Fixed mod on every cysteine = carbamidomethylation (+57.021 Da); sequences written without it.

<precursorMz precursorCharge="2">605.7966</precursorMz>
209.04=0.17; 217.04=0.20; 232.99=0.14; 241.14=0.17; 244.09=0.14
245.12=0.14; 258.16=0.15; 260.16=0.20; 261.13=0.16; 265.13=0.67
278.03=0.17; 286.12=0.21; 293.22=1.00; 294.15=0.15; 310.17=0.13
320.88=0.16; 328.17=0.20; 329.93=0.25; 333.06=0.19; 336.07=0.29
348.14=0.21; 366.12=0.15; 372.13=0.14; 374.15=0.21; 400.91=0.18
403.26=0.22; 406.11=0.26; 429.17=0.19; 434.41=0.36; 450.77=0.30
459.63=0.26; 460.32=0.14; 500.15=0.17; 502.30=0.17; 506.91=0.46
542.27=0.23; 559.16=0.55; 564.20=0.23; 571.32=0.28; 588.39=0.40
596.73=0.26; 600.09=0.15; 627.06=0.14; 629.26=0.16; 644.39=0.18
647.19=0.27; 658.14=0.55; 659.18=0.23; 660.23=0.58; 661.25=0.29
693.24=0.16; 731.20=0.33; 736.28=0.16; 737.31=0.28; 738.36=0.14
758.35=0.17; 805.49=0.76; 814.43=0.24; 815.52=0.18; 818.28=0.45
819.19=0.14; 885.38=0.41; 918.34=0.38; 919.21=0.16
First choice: YELFSHTGTR (very strong, 99%)
PTMs: none
Theoretical neutral mass: 1209.5778 Da
Matched intensity: 34%
Protein: DNA translocase SpoIIIE (spoIIIE, P21458)
Order not fixed by the main ion series: Y1-E2, G8-R10
Interpreted peaks: 258.16 = y2-H2O+; 265.13 = a2+; 293.22 = b2+; 329.93 = y6++; 333.06 = y3+; 403.26 = y7++; 406.11 = b3+; 434.41 = y4+; 571.32 = y5+; 596.73 = precursor-H2O++; 658.14 = y6+; 659.18 = y6+ 13C; 805.49 = y7+; 918.34 = y8+; 919.21 = y8+ 13C

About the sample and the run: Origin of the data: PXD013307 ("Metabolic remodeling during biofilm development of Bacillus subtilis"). The sample material stems from Bacillus subtilis subsp. subtilis NCIB 3610 = ATCC 6051 = DSM 10. Sample conditions: strain: NCIB 3610; material: pellicle biofilm cells; time: 32 h. Cleavage enzyme: trypsin. Dissociation method: HCD. The fragment scans are low resolution (about ±0.5 m/z).